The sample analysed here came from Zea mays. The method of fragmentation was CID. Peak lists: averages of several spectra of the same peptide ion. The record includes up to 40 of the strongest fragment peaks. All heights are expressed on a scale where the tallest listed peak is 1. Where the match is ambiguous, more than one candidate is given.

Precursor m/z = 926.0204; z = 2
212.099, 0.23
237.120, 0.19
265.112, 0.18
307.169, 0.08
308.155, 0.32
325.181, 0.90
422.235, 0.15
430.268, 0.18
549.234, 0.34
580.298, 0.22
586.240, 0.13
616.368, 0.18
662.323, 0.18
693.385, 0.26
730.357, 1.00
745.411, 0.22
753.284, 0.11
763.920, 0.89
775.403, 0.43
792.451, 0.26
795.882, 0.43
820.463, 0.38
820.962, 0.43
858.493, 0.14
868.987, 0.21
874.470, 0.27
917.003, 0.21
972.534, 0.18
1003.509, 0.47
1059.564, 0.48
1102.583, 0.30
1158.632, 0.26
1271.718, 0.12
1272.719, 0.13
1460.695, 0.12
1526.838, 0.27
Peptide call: NPLPSALVSNLESVLAAR
Match confidence: 0.99
PTMs: none
Theoretical neutral mass: 1850.0262 Da
Explained intensity: 62%
Backbone bonds with an ion: 12 of 17
Labelled peaks: 430.268 -> y(4), 616.368 -> y(6), 745.411 -> y(7), 858.493 -> y(8), 972.534 -> y(9), 1059.564 -> y(10), 1158.632 -> y(11), 1271.718 -> y(12), 1526.838 -> y(15), 763.920 -> y(15)^2+, 820.463 -> y(16)^2+, 868.987 -> y(17)^2+, 212.099 -> b(2), 325.181 -> b(3), 422.235 -> b(4), 580.298 -> b(6), 693.385 -> b(7), 792.451 -> b(8), 307.169 -> b(3)-H2O, 308.155 -> b(3)-NH3, 917.003 -> parent-H2O^2+, 820.962 -> y(16)^2+ 13C, 1272.719 -> y(12) 13C